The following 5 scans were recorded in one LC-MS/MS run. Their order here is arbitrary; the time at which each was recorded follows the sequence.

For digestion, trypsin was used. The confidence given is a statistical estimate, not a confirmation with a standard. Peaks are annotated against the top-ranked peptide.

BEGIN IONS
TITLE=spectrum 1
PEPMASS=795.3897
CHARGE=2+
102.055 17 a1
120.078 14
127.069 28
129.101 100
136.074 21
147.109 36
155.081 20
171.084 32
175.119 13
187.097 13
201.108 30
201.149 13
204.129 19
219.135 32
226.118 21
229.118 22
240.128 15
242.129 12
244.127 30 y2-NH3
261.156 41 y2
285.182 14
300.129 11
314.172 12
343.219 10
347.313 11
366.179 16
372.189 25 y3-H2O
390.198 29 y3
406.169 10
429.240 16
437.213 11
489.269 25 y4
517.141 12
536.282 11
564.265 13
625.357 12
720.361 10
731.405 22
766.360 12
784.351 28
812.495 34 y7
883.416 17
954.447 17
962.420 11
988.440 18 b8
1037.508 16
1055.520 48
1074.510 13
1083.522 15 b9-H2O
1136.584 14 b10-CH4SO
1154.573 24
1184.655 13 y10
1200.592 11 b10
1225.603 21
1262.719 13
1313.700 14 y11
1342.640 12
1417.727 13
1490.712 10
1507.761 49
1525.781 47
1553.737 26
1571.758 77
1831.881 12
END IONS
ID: EM(+15.99)EKDEPLLVENK - secure, 99%
tR = 9.9 min

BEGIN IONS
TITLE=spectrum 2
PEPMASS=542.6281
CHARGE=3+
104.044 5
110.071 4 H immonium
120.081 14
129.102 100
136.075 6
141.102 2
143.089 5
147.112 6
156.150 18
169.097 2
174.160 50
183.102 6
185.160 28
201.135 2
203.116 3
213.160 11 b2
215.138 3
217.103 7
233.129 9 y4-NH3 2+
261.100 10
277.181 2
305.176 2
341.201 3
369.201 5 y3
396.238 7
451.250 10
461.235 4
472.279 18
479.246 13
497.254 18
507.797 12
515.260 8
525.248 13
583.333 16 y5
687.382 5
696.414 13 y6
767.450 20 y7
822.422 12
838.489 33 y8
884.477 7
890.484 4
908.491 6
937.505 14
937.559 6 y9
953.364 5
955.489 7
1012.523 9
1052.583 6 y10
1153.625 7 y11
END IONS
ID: LVMETDVAAITLHGR - secure, 99%
tR = 39.5 min

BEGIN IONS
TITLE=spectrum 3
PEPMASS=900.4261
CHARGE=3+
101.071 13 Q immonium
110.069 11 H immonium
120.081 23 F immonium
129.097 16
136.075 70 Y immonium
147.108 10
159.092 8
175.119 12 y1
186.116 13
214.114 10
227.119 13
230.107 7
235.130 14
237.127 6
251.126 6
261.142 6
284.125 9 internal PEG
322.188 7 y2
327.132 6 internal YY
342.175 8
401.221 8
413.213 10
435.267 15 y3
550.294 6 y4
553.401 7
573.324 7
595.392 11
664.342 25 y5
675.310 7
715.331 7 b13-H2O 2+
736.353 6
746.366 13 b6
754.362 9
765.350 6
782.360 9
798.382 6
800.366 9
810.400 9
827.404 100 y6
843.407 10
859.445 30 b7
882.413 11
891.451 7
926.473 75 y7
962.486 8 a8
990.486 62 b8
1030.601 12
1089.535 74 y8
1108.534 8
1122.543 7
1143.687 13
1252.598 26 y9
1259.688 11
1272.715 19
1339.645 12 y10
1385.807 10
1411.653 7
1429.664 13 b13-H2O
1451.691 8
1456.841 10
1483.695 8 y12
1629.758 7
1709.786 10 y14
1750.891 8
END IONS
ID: FSQVFHLMPEGSSYYVYNDIFR - secure, 99%
tR = 65.0 min

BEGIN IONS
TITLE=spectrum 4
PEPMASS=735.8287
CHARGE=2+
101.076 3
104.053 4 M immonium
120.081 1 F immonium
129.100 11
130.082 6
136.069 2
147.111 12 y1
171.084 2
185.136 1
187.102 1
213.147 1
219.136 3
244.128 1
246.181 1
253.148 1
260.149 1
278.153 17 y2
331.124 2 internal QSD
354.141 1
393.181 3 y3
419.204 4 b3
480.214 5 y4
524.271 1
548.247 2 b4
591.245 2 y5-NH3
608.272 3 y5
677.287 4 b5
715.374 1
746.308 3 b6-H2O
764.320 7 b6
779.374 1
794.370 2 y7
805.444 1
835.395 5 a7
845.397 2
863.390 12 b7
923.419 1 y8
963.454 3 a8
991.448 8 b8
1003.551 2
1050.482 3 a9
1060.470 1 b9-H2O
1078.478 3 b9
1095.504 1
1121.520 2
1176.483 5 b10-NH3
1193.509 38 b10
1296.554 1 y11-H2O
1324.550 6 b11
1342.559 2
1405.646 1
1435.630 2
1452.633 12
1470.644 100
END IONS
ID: RFDEESVQSDMK - secure, 99%
tR = 9.3 min

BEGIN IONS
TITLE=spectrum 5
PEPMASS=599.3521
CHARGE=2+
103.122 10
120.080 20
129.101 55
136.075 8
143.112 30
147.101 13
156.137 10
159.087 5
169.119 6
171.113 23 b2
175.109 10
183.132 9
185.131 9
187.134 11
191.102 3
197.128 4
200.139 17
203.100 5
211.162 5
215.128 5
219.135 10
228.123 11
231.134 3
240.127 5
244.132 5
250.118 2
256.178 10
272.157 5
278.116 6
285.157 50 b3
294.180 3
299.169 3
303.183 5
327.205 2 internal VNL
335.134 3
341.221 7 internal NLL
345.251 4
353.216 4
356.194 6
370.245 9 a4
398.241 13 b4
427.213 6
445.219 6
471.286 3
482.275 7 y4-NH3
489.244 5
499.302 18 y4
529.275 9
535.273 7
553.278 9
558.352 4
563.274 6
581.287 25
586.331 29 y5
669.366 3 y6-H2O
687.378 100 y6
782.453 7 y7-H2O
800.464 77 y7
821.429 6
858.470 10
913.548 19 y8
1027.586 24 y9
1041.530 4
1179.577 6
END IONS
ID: AVNLLTSPINR - secure, 99%
tR = 35.9 min